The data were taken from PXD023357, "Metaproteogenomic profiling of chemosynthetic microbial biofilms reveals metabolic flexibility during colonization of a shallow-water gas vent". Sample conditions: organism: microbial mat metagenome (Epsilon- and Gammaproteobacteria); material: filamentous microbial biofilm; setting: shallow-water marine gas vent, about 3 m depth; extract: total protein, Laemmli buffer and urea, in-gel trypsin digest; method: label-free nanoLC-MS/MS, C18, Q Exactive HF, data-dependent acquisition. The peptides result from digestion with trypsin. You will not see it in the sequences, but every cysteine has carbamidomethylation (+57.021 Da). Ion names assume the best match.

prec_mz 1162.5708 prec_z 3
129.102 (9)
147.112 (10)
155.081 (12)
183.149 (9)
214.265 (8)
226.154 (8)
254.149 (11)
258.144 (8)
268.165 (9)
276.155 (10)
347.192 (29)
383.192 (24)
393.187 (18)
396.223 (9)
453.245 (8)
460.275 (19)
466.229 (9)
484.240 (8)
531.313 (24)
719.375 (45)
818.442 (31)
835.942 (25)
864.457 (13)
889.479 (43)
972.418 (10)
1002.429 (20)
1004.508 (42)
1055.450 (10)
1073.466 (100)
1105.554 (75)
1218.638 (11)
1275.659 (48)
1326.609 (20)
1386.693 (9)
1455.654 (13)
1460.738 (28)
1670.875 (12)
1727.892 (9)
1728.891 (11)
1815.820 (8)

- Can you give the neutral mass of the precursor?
  Result 3484.691 Da; calc: (m/z − 1.00728) × 3.

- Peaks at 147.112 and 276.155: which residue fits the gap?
  Observed difference: 129.043. Matching residue: glutamate (E). Residue mass: 129.043.

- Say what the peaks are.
  129.102 [y1-H2O+] | 147.112 [y1+] | 155.081 [int PG] | 254.149 [int PGV] | 258.144 [y2-H2O+] | 268.165 [int GPL] | 276.155 [y2+] | 347.192 [y3+] | 383.192 [int PGVE] | 393.187 [b4+] | 396.223 [int PLGQ] | 453.245 [int PLGQG] | 460.275 [y4+] | 484.240 [int PGVET] | 531.313 [y5+] | 719.375 [y7+] | 818.442 [y8+] | 835.942 [y17++] | 864.457 [y18++] | 889.479 [y9+] | 1002.429 [b9+] | 1004.508 [y10+] | 1055.450 [b10-H2O+] | 1073.466 [b10+] | 1105.554 [y11+] | 1218.638 [y12+] | 1275.659 [y13+] | 1326.609 [b13+] | 1386.693 [y14-NH3+] | 1455.654 [b14+] | 1460.738 [y15+] | 1670.875 [y17+] | 1727.892 [y18+] | 1728.891 [y18+ M+1] | 1815.820 [b18+]

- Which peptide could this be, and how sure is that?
  TPGHPEYGYAPGVETTTGPLGQGITN(deam)AVGMAIAEK (prob. 0.99)

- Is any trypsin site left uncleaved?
  None present.

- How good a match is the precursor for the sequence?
  Theoretical m/z 1162.5680; mass error +2.4 ppm.

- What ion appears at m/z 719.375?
  That's y7+ at m/z 719.375, in other words the last 7 residues (GMAIAEK), charge 1+.